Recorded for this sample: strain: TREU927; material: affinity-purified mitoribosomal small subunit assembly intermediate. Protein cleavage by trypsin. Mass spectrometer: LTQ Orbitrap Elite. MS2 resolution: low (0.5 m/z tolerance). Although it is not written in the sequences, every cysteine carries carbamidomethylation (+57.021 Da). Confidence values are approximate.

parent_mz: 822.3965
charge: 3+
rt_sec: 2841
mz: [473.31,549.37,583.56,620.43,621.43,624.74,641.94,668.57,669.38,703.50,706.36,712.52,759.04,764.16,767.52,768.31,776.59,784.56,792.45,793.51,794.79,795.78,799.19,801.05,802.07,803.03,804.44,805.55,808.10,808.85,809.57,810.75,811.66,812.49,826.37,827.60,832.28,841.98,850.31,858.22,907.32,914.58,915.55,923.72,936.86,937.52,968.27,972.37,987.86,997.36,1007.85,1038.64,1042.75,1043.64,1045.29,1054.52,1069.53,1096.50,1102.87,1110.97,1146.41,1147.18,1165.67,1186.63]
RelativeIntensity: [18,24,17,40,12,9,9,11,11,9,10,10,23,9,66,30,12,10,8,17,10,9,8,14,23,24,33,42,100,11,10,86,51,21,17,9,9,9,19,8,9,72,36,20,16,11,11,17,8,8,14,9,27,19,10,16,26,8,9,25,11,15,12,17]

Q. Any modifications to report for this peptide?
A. None.

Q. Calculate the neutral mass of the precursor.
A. Take the m/z, subtract 1.00728, multiply what remains by 3, and you get 2464.168 Da.

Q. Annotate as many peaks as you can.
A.
  473.31 y4
  620.43 y5 +F
  767.52 y6 +F
  914.58 y7 +F
  1042.75 y8 +Q
  1186.63 y10 +GS
  968.27 y17(2+)
  826.37 b9
  1165.67 b12 +PNQ
  583.56 b12(2+)
  712.52 b15(2+) +NGS
  776.59 b16(2+) +Q
  923.72 b18(2+) +FF
  621.43 y5 isotope
  915.55 y7 isotope
  1043.64 y8 isotope

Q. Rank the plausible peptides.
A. GTVAMAHSAPNQNGSQFFFNLAR
Match confidence: 0.99
Lower-ranked matches: none